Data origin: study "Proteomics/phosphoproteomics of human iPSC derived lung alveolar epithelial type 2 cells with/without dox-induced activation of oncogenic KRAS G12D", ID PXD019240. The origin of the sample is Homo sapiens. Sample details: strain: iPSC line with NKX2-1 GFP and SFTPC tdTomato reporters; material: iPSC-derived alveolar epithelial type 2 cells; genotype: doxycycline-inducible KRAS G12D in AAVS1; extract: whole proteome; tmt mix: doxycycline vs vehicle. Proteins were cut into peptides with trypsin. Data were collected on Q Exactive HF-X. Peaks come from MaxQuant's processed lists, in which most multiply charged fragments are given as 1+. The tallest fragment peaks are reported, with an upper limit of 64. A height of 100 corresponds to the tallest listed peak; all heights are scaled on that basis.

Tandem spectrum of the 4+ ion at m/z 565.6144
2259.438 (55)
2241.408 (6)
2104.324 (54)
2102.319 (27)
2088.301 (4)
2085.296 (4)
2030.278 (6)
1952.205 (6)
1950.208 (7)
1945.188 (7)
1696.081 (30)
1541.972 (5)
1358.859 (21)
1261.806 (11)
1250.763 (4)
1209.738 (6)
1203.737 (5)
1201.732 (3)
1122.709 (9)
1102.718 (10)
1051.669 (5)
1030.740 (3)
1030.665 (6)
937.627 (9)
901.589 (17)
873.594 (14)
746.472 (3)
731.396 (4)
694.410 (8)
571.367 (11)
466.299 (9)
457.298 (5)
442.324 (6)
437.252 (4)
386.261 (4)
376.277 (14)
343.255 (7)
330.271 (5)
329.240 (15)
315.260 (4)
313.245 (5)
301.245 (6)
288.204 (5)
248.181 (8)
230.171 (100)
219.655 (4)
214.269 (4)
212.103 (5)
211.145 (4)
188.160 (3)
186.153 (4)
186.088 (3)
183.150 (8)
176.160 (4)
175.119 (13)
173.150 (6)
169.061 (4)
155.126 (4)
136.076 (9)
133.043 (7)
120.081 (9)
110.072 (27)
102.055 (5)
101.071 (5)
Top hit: (+229.16)-LNSK(+229.16)PPNIGFK(+229.16)K(+229.16) (99%)
Mods: a TMT 6/10/11-plex tag on the N-terminus, a TMT 6/10/11-plex tag on K4, a TMT 6/10/11-plex tag on K11 and a TMT 6/10/11-plex tag on K12
Monoisotopic mass: 2258.4286 Da
Precursor error: -0.0 ppm
Share of listed intensity explained: 40%
Bonds covered: 7 of 11
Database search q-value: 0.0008
Residues whose order the peaks leave open: S3-K4, P6-N7, G9-K11
Assigned peaks:
| m/z | ion |
|---|---|
| 120.081 | imm(F) |
| 230.171 | intact tag |
| 315.260 | a1 |
| 343.255 | b1 |
| 376.277 | y1 |
| 457.298 | b2 |
| 873.594 | a4 |
| 901.589 | b4 |
| 937.627 | y4 |
| 1209.738 | b7 |
| 1261.806 | y7 |
| 1358.859 | y8 |
| 2259.438 | precursor |